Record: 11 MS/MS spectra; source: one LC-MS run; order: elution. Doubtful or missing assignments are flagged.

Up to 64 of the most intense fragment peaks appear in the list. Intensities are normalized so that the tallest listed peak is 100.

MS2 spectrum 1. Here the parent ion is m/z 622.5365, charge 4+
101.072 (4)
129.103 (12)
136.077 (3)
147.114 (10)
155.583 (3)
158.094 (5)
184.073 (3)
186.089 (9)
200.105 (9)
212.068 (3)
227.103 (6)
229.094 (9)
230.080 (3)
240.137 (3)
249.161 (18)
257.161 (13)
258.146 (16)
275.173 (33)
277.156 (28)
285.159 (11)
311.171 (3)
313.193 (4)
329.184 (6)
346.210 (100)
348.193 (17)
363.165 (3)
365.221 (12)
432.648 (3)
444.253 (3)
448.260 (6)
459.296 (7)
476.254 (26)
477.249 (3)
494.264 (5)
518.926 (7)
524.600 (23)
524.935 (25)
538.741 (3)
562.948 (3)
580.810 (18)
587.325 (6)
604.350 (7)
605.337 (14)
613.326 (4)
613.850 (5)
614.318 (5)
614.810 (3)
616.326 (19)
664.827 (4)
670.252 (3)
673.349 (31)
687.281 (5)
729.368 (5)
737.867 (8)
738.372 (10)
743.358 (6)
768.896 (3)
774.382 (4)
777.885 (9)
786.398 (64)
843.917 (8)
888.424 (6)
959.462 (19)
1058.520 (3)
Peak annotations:
  444.253 y7++
  580.810 y10++
  616.326 y11++
  673.349 y12++
  737.867 y13++
  786.398 y14++
  524.600 y14+++
  843.917 y15++
  562.948 y15+++
  229.094 b2
  687.281 b6
  158.094 y1-NH3
  664.827 y12-NH3++
  729.368 y13-NH3++
  777.885 y14-NH3++
  212.068 b2-NH3
  670.252 b6-NH3
  101.072 Imm-Q
  524.935 y14+++ isotope
  738.372 y13++ isotope
What it could be: {"NNSENQNDPENAGSEGKEERLR": 0.90}
PTMs: none; Backbone bonds with an ion: 9 of 21

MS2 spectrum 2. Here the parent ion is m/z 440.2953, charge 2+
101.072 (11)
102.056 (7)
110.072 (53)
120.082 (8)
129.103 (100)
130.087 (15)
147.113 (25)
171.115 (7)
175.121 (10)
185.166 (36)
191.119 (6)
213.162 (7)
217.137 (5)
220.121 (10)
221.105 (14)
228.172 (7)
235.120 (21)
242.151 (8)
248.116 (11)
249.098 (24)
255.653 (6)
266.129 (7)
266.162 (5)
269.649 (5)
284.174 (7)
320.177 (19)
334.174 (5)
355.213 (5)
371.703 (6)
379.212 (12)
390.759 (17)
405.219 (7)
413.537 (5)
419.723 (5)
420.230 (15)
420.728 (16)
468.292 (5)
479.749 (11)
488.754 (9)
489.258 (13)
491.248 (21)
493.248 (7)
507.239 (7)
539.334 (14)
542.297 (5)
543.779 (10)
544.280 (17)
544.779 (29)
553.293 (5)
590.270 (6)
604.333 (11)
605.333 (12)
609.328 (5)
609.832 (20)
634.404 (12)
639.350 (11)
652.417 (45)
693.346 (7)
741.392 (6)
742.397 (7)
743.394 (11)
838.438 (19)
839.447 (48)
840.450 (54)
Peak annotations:
  147.113 y1
  284.174 y2
  355.213 y3
  468.292 y4
  539.334 y5
  652.417 y6
  390.759 y7++
  228.172 b2
  129.103 y1-H2O
  130.087 y1-NH3
  266.162 y2-H2O
  110.072 Imm-H
What it could be: {"VKLALAHK": 0.99}
PTMs: none; Backbone bonds with an ion: 7 of 7

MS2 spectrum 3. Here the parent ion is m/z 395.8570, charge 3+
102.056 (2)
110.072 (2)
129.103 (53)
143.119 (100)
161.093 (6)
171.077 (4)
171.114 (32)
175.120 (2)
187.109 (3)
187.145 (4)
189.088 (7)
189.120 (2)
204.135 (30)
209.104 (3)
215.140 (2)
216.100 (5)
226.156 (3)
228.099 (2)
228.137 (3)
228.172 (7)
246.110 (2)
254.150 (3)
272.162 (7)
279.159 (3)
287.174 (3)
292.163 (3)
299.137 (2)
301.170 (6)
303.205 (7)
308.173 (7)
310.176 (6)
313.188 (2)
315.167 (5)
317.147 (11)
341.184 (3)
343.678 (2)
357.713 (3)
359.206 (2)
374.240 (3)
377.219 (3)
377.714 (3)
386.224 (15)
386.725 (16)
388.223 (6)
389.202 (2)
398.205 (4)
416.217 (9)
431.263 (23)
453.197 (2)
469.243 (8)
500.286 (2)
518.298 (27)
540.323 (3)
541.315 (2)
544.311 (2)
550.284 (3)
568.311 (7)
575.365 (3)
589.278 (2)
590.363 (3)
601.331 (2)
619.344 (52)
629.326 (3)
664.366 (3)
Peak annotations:
  175.120 y1
  453.197 y3
  209.104 b2
  308.173 b3
  589.278 y5-CH4SO
  102.056 Imm-E
  110.072 Imm-H
What it could be: {"AHVPQAEM(ox)MR": 0.55, "AHVPQAEMM(ox)R": 0.35}
Same sequence; the site is what is uncertain.

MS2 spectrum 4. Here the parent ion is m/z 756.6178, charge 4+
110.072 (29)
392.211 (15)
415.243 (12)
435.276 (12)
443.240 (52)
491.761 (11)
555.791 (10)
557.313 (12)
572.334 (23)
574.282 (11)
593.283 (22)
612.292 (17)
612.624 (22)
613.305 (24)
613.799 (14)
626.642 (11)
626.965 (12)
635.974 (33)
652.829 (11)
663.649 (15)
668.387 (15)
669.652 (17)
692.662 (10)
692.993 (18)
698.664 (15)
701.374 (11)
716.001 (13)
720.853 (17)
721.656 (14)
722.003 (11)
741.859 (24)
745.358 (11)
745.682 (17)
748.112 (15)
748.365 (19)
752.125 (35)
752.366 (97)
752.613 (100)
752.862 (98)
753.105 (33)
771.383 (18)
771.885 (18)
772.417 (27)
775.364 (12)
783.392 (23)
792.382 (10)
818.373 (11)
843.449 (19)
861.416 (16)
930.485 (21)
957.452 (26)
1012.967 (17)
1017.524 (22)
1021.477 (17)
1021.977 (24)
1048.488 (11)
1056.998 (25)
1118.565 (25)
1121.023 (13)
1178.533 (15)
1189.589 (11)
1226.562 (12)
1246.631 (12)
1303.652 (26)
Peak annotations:
  435.276 y3
  572.334 y4
  701.374 y5
  772.417 y6
  843.449 y7
  930.485 y8
  1017.524 y9
  1118.565 y10
  1246.631 y12
  1303.652 y13
  720.853 y14++
  771.383 y15++
  957.452 y18++
  1021.477 y19++
  1056.998 y20++
  1121.023 y21++
  1178.533 y22++
  443.240 b5
  668.387 b7
  392.211 b8++
  491.761 b10++
  555.791 b11++
  613.305 b12++
  741.859 b14++
  792.382 b15++
  574.282 b16+++
  593.283 b17+++
  612.292 b18+++
  635.974 b19+++
  669.652 b20+++
  698.664 b21+++
  1226.562 b25++
  1012.967 y19-NH3++
  1048.488 y20-NH3++
  415.243 a5
  752.125 precursor-H2O++++
  752.366 precursor-NH3++++
  110.072 Imm-H
  612.624 b18+++ isotope
  752.613 precursor-NH3++++ isotope
  752.862 precursor-NH3++++ 2nd isotope
  771.885 y15++ isotope
  1021.977 y19++ isotope
What it could be: {"RAGSAPKDQAQDQETHGGATSSAAEHFLR": 0.99}
PTMs: none; Backbone bonds with an ion: 20 of 28

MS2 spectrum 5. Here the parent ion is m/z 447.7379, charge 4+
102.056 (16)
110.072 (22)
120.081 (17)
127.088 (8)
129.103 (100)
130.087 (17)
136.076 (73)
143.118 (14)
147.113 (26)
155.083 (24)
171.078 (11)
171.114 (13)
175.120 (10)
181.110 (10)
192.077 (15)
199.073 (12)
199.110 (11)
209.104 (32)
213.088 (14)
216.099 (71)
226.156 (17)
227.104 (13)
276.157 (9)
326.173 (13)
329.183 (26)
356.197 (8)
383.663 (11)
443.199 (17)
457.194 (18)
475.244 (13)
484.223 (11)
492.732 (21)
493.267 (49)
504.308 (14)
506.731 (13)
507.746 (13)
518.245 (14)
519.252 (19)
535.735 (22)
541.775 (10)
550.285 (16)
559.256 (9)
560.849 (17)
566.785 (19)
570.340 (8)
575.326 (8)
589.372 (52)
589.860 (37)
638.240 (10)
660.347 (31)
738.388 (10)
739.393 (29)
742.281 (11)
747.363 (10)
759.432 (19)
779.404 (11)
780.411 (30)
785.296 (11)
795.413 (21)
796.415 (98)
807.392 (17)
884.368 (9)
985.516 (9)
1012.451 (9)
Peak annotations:
  175.120 y1
  475.244 y3
  660.347 y5
  759.432 y6
  985.516 y8
  493.267 y8++
  329.183 y8+++
  550.285 y9++
  171.114 b2
  356.197 b4
  519.252 b5
  807.392 b15++
  541.775 y9-NH3++
  559.256 b6-NH3
  143.118 a2
  326.173 PEV internal
  102.056 Imm-E
  110.072 Imm-H
  136.076 Imm-Y
What it could be: {"VAANYGLNPEVGKYHR": 0.99}
PTMs: none; Backbone bonds with an ion: 9 of 15

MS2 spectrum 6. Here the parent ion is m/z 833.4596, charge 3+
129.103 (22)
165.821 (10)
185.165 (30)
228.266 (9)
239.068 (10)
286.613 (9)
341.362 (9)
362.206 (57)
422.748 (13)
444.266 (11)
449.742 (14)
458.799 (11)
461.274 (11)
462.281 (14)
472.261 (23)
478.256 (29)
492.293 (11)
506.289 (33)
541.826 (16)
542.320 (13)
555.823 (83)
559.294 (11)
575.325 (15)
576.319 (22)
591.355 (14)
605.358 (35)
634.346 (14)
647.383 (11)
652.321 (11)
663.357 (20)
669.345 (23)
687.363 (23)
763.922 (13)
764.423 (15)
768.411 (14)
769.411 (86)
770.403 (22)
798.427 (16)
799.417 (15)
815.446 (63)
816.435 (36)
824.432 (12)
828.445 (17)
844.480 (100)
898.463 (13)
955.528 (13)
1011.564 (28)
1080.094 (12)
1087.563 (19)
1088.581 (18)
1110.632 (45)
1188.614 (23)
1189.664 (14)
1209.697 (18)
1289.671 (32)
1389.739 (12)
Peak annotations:
  478.256 y4
  634.346 y6
  844.480 y8
  422.748 y8++
  1087.563 y10
  1188.614 y11
  1289.671 y12
  1011.564 b9
  506.289 b9++
  1110.632 b10
  555.823 b10++
  1209.697 b11
  605.358 b11++
  763.922 b14++
  129.103 y1-H2O
  955.528 y9-NH3
  185.165 a2
  764.423 b14++ isotope
What it could be: {"VLKGNRDEVVVTTDQPLGVTTEK": 0.90}
PTMs: none; Backbone bonds with an ion: 9 of 22

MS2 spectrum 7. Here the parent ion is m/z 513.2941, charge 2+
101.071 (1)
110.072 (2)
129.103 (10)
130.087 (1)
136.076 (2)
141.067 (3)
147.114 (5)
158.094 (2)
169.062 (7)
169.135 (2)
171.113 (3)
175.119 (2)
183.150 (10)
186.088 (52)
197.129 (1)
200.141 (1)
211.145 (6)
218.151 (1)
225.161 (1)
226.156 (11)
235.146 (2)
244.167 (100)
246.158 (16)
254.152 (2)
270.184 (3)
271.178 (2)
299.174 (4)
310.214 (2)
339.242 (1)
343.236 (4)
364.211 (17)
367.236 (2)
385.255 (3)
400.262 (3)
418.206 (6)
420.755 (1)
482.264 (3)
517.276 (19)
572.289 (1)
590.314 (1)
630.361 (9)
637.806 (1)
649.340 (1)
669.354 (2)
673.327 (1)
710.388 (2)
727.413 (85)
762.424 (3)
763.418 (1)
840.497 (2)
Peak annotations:
  175.119 y1
  246.158 y2
  418.206 y4
  517.276 y5
  630.361 y6
  727.413 y7
  364.211 y7++
  840.497 y8
  420.755 y8++
  186.088 b2
  299.174 b3
  710.388 y7-NH3
  169.062 b2-NH3
  762.424 b8-H2O
  158.094 a2
  271.178 a3
  183.150 IP-CO internal
  211.145 IP internal
  270.184 IVG internal
  310.214 PIV internal
  367.236 PIVG internal
  482.264 PIVGD internal
What it could be: {"ANIPIVGDAR": 0.99}
PTMs: none; Backbone bonds with an ion: 7 of 9

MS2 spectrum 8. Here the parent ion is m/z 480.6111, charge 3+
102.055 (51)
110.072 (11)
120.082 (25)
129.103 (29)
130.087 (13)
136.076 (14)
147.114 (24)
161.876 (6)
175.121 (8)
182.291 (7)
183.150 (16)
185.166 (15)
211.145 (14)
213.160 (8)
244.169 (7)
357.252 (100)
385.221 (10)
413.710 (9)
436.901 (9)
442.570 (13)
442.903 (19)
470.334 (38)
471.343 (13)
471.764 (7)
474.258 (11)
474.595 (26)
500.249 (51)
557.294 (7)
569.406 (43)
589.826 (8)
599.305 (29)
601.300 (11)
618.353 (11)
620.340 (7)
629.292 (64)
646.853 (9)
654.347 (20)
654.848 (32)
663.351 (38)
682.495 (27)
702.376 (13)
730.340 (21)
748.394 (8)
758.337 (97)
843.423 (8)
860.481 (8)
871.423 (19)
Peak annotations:
  147.114 y1
  357.252 y3
  470.334 y4
  569.406 y5
  682.495 y6
  385.221 b3
  500.249 b4
  629.292 b5
  758.337 b6
  871.423 b7
  129.103 y1-H2O
  130.087 y1-NH3
  120.082 b2-NH3++
  601.300 a5
  730.340 a6
  843.423 a7
  183.150 LP-CO internal
  185.166 LV-CO internal
  211.145 LP internal
  213.160 LV internal
  102.055 Imm-E
What it could be: {"RVEDEELVLPLK": 0.99}
PTMs: none; Backbone bonds with an ion: 8 of 11

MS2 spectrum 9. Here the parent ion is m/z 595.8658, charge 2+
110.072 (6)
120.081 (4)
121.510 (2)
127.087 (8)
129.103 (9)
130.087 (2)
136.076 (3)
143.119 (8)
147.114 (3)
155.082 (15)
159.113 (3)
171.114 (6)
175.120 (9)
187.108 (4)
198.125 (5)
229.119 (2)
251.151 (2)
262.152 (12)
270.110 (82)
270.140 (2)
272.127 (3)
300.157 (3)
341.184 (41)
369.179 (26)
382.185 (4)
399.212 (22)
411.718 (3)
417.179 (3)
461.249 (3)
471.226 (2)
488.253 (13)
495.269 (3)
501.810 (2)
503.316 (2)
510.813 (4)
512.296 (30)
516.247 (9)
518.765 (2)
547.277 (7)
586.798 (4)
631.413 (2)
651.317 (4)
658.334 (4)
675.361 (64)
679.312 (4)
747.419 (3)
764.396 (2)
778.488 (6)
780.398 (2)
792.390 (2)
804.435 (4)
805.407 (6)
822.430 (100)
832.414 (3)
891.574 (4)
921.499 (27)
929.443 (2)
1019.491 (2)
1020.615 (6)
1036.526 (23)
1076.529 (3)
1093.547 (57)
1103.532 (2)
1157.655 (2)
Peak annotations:
  147.114 y1
  503.316 y5
  631.413 y6
  778.488 y7
  891.574 y8
  1020.615 y9
  510.813 y9++
  171.114 b2
  300.157 b3
  129.103 y1-H2O
  130.087 y1-NH3
  501.810 y9-H2O++
  143.119 a2
  120.081 Imm-F
What it could be: {"AVELFKSLGVK": 0.90}
PTMs: none; Backbone bonds with an ion: 6 of 10

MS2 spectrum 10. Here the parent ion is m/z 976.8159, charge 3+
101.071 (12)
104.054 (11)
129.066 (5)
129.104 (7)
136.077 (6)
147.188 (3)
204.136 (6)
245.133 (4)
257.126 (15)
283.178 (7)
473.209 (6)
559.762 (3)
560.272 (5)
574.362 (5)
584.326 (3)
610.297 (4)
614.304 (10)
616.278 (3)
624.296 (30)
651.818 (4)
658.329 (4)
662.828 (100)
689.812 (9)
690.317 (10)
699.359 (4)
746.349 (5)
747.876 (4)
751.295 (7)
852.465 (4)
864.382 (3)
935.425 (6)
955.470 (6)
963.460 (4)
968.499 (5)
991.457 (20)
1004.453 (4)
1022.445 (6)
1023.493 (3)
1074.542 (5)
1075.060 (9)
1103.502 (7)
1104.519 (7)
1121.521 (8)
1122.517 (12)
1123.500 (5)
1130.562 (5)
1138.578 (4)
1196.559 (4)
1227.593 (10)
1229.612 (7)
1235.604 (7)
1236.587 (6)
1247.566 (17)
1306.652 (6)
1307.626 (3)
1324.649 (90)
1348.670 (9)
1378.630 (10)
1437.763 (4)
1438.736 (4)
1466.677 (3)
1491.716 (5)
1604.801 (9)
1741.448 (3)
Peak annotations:
  204.136 y2
  574.362 y6
  852.465 y8
  1130.562 y10
  1227.593 y11
  614.304 y11++
  1324.649 y12
  662.828 y12++
  129.066 b2
  257.126 b3
  955.470 b10
  559.762 b11++
  1247.566 b12
  624.296 b12++
  1378.630 b13
  689.812 b13++
  1491.716 b14
  746.349 b14++
  1604.801 b15
  129.104 y1-H2O
  1306.652 y12-H2O
  1307.626 y12-NH3
  1121.521 y20-NH3++
  101.071 a2
  245.133 ML internal
  283.178 PGK internal
  473.209 PPYD internal
  584.326 PGKMGL internal
  751.295 PPYDYD internal
  104.054 Imm-M
  136.077 Imm-Y
  690.317 b13++ isotope
What it could be: {"AGQPGKMGLDYEMLLPPYDYDLASVGK": 0.90}
PTMs: none; Backbone bonds with an ion: 13 of 26

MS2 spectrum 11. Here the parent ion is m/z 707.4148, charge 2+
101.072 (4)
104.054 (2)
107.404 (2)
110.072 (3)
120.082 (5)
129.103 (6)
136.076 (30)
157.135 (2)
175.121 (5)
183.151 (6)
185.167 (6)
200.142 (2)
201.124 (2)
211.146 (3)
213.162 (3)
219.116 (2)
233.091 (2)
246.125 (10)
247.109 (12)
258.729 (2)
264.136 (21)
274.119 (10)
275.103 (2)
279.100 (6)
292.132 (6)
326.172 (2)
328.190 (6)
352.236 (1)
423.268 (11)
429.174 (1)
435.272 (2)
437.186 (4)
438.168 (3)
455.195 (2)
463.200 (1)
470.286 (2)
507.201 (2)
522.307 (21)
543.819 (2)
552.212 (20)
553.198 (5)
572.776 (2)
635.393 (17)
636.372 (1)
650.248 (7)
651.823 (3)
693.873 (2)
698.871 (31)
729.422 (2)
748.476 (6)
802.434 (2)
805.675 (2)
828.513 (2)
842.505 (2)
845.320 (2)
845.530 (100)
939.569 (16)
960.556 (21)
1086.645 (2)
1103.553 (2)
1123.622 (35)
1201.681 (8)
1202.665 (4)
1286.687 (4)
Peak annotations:
  175.121 y1
  729.422 y6
  842.505 y7
  939.569 y8
  470.286 y8++
  1086.645 y9
  543.819 y9++
  1201.681 y10
  213.162 b2
  328.190 b3
  185.167 a2
  101.072 Imm-Q
  120.082 Imm-F
What it could be: {"VIDFPLLQEIAR": 0.90}
PTMs: none; Backbone bonds with an ion: 6 of 11
Apparently also in the isolation window: QYYDPLISFLR [z=2] - b2 292.132, y3 435.272, b3 455.195, y4 522.307, y5 635.393, y6 748.476, y7 845.530, y8 960.556, y9 1123.622, y10 1286.687

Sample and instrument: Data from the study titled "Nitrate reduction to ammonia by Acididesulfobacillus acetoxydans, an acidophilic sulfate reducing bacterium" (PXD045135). The sample originates from Acididesulfobacillus acetoxydans. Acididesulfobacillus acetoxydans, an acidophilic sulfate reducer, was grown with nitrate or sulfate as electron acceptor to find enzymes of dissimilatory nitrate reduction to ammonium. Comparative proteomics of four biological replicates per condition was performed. Sample conditions: strain: DSM 29876; material: cells; medium: anoxic basal medium with glycerol and yeast extract; time: mid-exponential phase; treatment: nitrate as electron acceptor (20 mM nitrate). Proteolytic enzyme: trypsin. Setup: Orbitrap Exploris 480, HCD.